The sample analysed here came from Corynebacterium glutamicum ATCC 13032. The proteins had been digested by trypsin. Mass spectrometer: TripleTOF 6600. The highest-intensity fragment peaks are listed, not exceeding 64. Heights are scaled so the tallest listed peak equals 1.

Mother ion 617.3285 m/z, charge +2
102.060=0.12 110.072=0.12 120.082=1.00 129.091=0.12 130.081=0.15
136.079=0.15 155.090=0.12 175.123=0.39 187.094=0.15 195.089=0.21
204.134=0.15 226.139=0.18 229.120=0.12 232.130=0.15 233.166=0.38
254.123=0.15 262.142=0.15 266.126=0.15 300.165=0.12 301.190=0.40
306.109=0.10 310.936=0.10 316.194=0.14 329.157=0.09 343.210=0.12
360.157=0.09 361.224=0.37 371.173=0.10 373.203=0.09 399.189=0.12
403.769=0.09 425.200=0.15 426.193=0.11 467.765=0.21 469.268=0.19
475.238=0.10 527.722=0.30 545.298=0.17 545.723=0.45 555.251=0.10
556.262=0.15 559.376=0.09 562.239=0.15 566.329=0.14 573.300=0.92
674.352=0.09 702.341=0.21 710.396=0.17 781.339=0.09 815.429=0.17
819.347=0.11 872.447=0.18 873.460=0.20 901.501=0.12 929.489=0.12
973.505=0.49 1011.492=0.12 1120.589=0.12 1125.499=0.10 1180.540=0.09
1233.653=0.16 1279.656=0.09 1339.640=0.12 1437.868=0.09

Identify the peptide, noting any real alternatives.
LFTGLEPDVSR (99%)

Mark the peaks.
* 120.082 = imm(F)
* 233.166 = a2
* 343.210 = y3-H2O
* 361.224 = y3
* 399.189 = PDVS internal
* 556.262 = y5-NH3
* 573.300 = y5
* 702.341 = y6
* 815.429 = y7
* 872.447 = y8
* 973.505 = y9
* 1233.653 = p

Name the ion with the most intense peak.
m/z 120.082 is labelled imm(F), which refers to the immonium ion of phenylalanine.